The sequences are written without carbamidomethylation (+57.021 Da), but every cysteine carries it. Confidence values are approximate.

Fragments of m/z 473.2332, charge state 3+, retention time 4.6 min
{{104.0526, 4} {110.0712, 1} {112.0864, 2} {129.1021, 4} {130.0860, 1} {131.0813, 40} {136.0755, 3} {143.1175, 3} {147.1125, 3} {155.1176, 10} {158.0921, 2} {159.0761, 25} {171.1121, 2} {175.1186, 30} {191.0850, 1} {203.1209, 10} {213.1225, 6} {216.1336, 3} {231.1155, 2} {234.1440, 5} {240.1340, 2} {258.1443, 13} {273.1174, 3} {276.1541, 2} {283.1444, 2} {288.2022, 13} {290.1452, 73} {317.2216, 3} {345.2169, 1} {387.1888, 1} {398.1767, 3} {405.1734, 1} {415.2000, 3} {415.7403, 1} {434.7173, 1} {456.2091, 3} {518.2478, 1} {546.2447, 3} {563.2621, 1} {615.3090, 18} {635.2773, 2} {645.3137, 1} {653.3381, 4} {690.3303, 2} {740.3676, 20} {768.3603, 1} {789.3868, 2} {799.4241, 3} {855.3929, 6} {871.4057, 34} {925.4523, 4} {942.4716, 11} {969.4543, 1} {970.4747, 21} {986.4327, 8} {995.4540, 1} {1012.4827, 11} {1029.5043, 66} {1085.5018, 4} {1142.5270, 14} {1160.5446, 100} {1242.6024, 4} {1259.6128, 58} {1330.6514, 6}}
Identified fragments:
* 175.1186 = y1
* 290.1452 = y2
* 405.1734 = y3
* 615.3090 = y5
* 942.4716 = y8
* 1029.5043 = y9
* 1160.5446 = y10
* 1259.6128 = y11
* 1330.6514 = y12
* 159.0761 = b2
* 258.1443 = b3
* 158.0921 = y1-17
* 273.1174 = y2-17
* 434.7173 = y7-17^2+
* 925.4523 = y8-17
* 1012.4827 = y9-17
* 1142.5270 = y10-18
* 240.1340 = b3-18
* 131.0813 = a2
* 143.1175 = int(AV-28)
* 171.1121 = int(AV)
* 203.1209 = int(VM-28)
* 231.1155 = int(VM)
* 104.0526 = immonium M
* 112.0864 = immonium R-17
Interpretation: SAVMSGNRPLDDR [99%]
Elemental formula: C56H96N20O21S; Calculated mass: 1416.6780 Da; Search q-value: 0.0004; Measured neutral mass: 1416.678 Da

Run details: Protein digestion was performed with trypsin. Run on Orbitrap Fusion Lumos.